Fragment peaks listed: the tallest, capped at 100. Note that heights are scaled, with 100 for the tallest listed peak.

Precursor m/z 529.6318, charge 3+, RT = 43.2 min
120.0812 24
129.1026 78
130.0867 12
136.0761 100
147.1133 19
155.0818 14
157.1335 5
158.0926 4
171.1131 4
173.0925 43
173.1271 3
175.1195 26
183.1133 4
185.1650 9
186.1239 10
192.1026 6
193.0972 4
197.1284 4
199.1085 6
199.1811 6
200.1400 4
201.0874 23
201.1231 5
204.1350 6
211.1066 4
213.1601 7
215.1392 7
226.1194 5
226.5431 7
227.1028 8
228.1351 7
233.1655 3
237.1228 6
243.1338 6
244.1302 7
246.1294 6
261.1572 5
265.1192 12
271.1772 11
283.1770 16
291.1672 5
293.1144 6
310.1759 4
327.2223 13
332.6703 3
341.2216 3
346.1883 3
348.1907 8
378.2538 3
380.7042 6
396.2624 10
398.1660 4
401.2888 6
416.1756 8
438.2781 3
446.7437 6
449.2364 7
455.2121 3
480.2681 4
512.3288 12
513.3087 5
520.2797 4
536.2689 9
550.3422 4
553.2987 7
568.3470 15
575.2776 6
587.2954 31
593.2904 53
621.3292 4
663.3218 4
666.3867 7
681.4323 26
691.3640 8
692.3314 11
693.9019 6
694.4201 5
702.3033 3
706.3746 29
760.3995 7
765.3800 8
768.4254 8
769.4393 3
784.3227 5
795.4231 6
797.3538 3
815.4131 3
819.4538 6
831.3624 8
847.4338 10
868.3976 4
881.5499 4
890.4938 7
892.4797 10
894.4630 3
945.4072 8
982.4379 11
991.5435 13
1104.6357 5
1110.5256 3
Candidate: AEPGKITAIIGSTGSGK (99%)
Elemental formula: C68H119N19O24
Calculated monoisotopic mass: 1585.8675 Da
Mass error: +3.8 ppm
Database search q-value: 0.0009
From protein: ABC-type multidrug transport system, ATPase and permease component (Ferpe_0390, H9UAI7)
Taxon: Fervidobacterium pennivorans
Residues the ladder does not order: A1-E2, P3-K5
Matched peaks: 129.1026 y1-H2O | 130.0867 y1-NH3 | 147.1133 y1 | 173.0925 a2 | 186.1239 y2-H2O | 201.0874 b2 | 204.1350 y2 | 283.1770 internal PGK | 291.1672 y3 | 348.1907 y4 | 396.2624 internal PGKI | 449.2364 y5 | 536.2689 y6 | 568.3470 internal PGKITA | 575.2776 y7-H2O | 593.2904 y7 | 693.9019 y15++ | 706.3746 y8 | 768.4254 b8 | 819.4538 y9 | 890.4938 y10 | 991.5435 y11 | 1104.6357 y12
Another precursor seems to contribute: DGKDLYPEIDKYK, charge 3, m/z 528.60; its peaks: 310.1759 y2 | 416.1756 b4 | 553.2987 y4 | 666.3867 y5 | 692.3314 b6 | 795.4231 y6 | 892.4797 y7

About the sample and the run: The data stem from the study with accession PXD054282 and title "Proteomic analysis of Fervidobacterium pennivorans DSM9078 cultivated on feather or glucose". The analysed material came from Fervidobacterium pennivorans DSM 9078. Conditions of this sample: strain: DSM 9078; genome: CP003260. Digestion of the proteins employed trypsin. MS instrument: Orbitrap Exploris 480.